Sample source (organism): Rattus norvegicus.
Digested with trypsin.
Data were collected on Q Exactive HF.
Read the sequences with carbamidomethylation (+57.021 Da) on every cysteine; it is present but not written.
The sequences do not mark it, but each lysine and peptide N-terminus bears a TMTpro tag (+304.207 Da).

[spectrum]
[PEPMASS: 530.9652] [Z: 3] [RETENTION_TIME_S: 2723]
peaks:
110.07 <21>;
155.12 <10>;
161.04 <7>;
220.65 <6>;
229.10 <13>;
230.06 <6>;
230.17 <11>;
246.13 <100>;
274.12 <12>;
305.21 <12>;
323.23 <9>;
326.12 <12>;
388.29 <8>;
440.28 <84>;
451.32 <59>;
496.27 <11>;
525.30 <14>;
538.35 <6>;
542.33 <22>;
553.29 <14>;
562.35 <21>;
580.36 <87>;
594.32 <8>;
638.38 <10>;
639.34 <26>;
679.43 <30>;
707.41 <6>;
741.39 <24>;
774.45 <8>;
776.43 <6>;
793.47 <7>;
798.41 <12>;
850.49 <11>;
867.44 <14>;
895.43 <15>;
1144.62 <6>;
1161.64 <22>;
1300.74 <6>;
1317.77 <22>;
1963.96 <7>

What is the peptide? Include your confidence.
CLYGNVEK
Posterior probability: 0.99

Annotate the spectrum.
m/z 580.36: y2
m/z 451.32: y1
m/z 679.43: y3
m/z 741.39: b3
m/z 562.35: y2-H2O
m/z 895.43: b5-NH3
m/z 798.41: b4
m/z 305.21: tag ion
m/z 850.49: y5
m/z 793.47: y4

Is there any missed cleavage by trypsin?
Count: 0.

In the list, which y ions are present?
y1, y2, y3, y4 and y5.

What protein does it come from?
Heterogeneous nuclear ribonucleoprotein L (Hnrnpl, F1LQ48), residues 438 to 445.